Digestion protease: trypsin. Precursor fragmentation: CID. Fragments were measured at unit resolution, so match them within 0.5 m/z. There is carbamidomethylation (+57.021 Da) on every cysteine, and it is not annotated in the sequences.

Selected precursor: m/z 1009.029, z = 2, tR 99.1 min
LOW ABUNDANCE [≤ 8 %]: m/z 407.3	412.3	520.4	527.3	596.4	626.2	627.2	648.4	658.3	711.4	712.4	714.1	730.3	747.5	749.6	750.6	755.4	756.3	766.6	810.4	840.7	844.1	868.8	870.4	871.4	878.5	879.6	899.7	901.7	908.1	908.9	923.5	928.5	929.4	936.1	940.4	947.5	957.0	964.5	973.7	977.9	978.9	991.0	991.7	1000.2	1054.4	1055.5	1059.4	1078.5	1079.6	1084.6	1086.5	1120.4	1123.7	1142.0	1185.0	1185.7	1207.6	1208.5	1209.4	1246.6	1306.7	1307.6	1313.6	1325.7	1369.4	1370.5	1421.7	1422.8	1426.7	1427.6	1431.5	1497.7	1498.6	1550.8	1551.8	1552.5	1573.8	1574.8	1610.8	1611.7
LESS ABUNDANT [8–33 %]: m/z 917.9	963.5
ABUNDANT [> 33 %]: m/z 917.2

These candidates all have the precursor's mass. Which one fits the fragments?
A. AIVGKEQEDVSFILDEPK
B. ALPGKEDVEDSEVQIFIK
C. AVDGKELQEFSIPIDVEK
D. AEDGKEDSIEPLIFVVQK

Candidate B, ALPGKEDVEDSEVQIFIK.

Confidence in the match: very strong
Interpreted peaks: 407.3 y3 | 648.4 y5 | 810.4 b8 | 908.1 y16-H2O++ | 917.2 y16++ | 963.5 y8 | 964.5 y8 M+1 | 1000.2 precursor-H2O++ | 1054.4 b10 | 1078.5 y9 | 1079.6 y9 M+1 | 1207.6 y10 | 1306.7 y11 | 1307.6 y11 M+1 | 1421.7 y12 | 1422.8 y12 M+1 | 1550.8 y13